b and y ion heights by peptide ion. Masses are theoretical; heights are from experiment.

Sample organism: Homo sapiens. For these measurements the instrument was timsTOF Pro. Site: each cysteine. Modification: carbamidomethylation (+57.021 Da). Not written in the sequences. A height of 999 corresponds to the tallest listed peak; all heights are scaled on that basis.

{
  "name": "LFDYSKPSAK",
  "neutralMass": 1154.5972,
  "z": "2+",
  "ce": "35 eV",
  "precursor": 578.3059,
  "peaks": [[1042.520, 415, "y9"], [895.452, 870, "y8"], [780.425, 999, "y7"], [617.362, 495, "y6"], [530.330, 534, "y5"], [402.235, 821, "y4"], [305.182, 801, "y3"]]
}

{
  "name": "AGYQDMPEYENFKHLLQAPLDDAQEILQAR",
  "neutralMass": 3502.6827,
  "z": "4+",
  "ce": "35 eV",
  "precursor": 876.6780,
  "peaks": [[1452.661, 178, "b25^2"], [1368.712, 239, "y12"], [1324.110, 356, "b23^2"], [1288.592, 272, "b22^2"], [1231.078, 136, "b21^2"], [1158.575, 192, "y10"], [1117.023, 94, "b19^2"], [1068.496, 197, "b18^2"], [1043.548, 211, "y9"], [857.484, 389, "y7"], [729.425, 539, "y6"], [720.378, 497, "y13^2"], [684.859, 600, "y12^2"], [666.255, 56, "b6"], [600.383, 999, "y5"], [535.215, 211, "b5"], [487.299, 600, "y4"], [464.764, 497, "y8^2"], [420.188, 615, "b4"], [374.215, 478, "y3"], [292.129, 436, "b3"]]
}

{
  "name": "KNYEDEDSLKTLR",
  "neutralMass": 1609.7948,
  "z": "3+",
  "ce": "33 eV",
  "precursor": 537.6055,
  "peaks": [[1368.664, 55, "y11"], [1205.601, 256, "y10"], [1094.464, 116, "b9"], [1076.558, 420, "y9"], [961.531, 390, "y8"], [894.348, 505, "b7"], [832.489, 688, "y7"], [717.462, 445, "y6"], [684.836, 469, "y11^2"], [650.278, 609, "b5"], [630.430, 390, "y5"], [603.304, 420, "y10^2"], [538.783, 999, "y9^2"], [517.346, 378, "y4"], [406.208, 323, "b3"], [389.251, 749, "y3"], [288.203, 548, "y2"]]
}

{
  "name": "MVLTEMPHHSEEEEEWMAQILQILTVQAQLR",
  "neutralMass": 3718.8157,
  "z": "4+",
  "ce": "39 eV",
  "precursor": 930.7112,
  "peaks": [[1395.868, 143, "y12"], [1340.098, 314, "b22^2"], [1282.784, 195, "y11"], [1276.069, 390, "b21^2"], [1219.527, 565, "b20^2"], [1169.700, 342, "y10"], [1163.534, 314, "b10"], [1162.985, 330, "b19^2"], [1098.955, 171, "b18^2"], [1063.437, 307, "b17^2"], [1041.641, 223, "y9"], [997.917, 378, "b16^2"], [956.545, 187, "y16^2"], [928.557, 999, "y8"], [904.877, 302, "b15^2"], [840.356, 390, "b14^2"], [815.473, 903, "y7"], [775.834, 219, "b13^2"], [714.426, 529, "y6"], [711.313, 418, "b12^2"], [615.357, 374, "y5"], [585.354, 299, "y10^2"], [574.291, 195, "b5"], [487.299, 673, "y4"], [416.262, 211, "y3"], [288.203, 259, "y2"]]
}

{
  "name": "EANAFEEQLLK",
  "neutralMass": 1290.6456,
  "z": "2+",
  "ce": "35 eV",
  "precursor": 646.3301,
  "peaks": [[977.530, 289, "y8"], [906.493, 943, "y7"], [759.425, 766, "y6"], [630.382, 599, "y5"], [386.167, 344, "b4"], [373.281, 999, "y3"], [260.197, 766, "y2"]]
}

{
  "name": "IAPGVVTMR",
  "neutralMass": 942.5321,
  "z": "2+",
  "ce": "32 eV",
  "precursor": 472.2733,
  "peaks": [[759.418, 999, "y7"], [662.365, 682, "y6"], [605.344, 404, "y5"], [506.276, 555, "y4"], [339.203, 468, "b4"]]
}